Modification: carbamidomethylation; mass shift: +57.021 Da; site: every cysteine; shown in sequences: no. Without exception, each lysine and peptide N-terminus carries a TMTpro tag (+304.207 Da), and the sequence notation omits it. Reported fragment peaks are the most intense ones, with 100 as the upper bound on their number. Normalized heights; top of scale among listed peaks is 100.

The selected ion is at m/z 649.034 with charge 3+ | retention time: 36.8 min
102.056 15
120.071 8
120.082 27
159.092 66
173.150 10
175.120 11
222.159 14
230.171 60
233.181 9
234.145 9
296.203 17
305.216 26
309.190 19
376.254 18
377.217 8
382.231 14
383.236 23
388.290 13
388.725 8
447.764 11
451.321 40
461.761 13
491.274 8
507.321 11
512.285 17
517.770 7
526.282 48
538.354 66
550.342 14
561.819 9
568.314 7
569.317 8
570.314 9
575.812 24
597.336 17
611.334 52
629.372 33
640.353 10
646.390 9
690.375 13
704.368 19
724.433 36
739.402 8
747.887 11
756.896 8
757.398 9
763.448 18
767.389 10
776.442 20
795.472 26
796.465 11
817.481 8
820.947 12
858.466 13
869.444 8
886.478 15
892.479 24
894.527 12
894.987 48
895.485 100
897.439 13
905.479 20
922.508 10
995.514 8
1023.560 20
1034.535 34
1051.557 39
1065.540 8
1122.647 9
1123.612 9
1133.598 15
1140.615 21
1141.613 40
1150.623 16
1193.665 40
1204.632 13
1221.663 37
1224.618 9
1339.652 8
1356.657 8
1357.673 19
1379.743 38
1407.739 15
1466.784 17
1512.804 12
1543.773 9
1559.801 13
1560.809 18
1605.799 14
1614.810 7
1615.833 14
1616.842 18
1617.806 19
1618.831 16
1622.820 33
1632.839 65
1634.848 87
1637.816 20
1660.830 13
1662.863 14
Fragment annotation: 451.321 = y1 +K, 538.354 = y2 +S, 724.433 = y3 +W, 795.472 = y4 +A, 894.527 = y5 +V, 447.764 = y5++, 512.285 = y6++ +E, 376.254 = b1 +A, 646.390 = b3 +NR, 922.508 = b5 +FE, 461.761 = b5++, 1051.557 = b6 +E, 526.282 = b6++, 1150.623 = b7 +V, 575.812 = b7++, 1221.663 = b8 +A, 611.334 = b8++, 1407.739 = b9 +W, 704.368 = b9++, 747.887 = b10++ +S, 629.372 = b3-NH3, 776.442 = b4-NH3, 388.725 = b4-NH3++, 905.479 = b5-NH3, 1034.535 = b6-NH3, 517.770 = b6-NH3++, 1133.598 = b7-NH3, 1204.632 = b8-NH3, 1023.560 = a6, 1193.665 = a8, 1379.743 = a9, 102.056 = imm E, 120.082 = imm F, 159.092 = imm W, 305.216 = tag ion
Assignment: ANRFEEVAWSK
Estimated probability: 0.99
Backbone bonds with an ion: 8 of 10
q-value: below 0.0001
Precursor neutral mass: 1944.080 Da

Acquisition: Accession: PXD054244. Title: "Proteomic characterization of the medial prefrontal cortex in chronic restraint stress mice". The sample under study is from Mus musculus. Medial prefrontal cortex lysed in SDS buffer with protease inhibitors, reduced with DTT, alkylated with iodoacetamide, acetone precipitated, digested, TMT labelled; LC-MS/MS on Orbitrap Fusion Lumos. Conditions of this sample: material: medial prefrontal cortex. Digestion protease: trypsin. Spectra were acquired on Orbitrap Fusion Lumos.